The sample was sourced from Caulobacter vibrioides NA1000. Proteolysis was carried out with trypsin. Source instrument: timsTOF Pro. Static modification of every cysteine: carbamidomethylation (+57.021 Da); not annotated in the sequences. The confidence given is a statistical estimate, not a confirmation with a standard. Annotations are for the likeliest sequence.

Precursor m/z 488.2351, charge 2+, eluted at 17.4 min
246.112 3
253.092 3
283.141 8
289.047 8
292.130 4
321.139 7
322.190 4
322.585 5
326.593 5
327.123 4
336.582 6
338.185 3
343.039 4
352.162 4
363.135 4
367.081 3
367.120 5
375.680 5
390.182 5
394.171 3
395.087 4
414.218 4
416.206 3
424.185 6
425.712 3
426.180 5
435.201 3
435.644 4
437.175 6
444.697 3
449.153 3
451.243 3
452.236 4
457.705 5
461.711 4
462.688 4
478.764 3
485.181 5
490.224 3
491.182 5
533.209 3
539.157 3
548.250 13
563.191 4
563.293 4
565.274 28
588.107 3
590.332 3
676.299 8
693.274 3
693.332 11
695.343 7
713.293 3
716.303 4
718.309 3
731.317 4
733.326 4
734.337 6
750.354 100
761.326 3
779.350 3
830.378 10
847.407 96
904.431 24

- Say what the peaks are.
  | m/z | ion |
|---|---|
| 283.14 | b4 |
| 322.19 | y2 |
| 375.68 | y6^2+ |
| 394.17 | b5-17 |
| 548.25 | y4-17 |
| 565.27 | y4 |
| 693.33 | y5 |
| 733.33 | y6-17 |
| 750.35 | y6 |
| 830.38 | y7-17 |
| 847.41 | y7 |
| 904.43 | y8 |

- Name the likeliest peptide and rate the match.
  - AGPGQNEFR (0.99)

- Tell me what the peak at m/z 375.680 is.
  The identity of the m/z 375.680 peak is y6^2+: the last 6 residues (GQNEFR), charge 2+.